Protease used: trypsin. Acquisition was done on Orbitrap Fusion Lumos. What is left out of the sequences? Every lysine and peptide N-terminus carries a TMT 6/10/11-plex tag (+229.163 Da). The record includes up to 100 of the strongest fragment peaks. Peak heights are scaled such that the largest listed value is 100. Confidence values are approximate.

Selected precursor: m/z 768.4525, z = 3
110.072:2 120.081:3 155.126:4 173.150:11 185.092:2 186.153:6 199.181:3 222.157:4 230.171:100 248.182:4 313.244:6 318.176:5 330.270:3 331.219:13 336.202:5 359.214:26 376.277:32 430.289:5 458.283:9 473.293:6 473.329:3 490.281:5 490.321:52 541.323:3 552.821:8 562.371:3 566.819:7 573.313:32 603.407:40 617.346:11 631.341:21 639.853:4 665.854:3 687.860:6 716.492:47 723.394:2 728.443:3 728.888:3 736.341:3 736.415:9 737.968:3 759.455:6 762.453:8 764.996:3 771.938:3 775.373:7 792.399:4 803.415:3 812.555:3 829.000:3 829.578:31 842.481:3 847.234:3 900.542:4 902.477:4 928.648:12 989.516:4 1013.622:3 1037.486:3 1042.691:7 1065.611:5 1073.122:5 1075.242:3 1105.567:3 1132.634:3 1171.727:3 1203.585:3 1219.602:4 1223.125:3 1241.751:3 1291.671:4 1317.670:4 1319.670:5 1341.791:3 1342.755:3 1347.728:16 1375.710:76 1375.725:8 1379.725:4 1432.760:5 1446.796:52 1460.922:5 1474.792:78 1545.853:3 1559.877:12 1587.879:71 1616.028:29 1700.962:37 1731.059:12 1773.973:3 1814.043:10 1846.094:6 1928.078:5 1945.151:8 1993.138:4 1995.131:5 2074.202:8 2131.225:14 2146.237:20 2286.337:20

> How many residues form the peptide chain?
It contains 14 residues.

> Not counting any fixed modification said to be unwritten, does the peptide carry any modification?
The answer is no.

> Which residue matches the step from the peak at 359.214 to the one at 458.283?
Between the peaks lies a gap of 99.069, matching valine (V), for which the residue mass is 99.068.

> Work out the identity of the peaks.
y1 +K at 376.277 | y2 +N at 490.321 | y3 +I at 603.407 | y4 +L at 716.492 | y5 +I at 829.578 | y6 +V at 928.648 | y7 +N at 1042.691 | y8 +E at 1171.727 | y9 2+ +K at 764.996 | y10 +S at 1616.028 | y11 +D at 1731.059 | y12 +D at 1846.094 | y13 +V at 1945.151 | b1 +E at 359.214 | b2 +V at 458.283 | b3 +D at 573.313 | b5 +DS at 775.373 | b6 +K at 1132.634 | b6 2+ at 566.819 | b7 2+ +E at 631.341 | b8 +N at 1375.710 | b9 +V at 1474.792 | b10 +I at 1587.879 | b11 +L at 1700.962 | b12 +I at 1814.043 | b13 +N at 1928.078 | y2-NH3 at 473.293 | y5-NH3 at 812.555 | b9-H2O 2+ at 728.888 | a1 at 331.219 | a2 at 430.289 | a8 at 1347.728 | a9 at 1446.796 | a10 at 1559.877 | p-H2O 3+ at 762.453 | cleaved tag at 230.171

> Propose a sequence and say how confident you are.
1) EVDDSKENVILINK (0.99)

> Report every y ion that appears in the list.
y1, y2, y3, y4, y5, y6, y7, y8, y9, y10, y11, y12 and y13.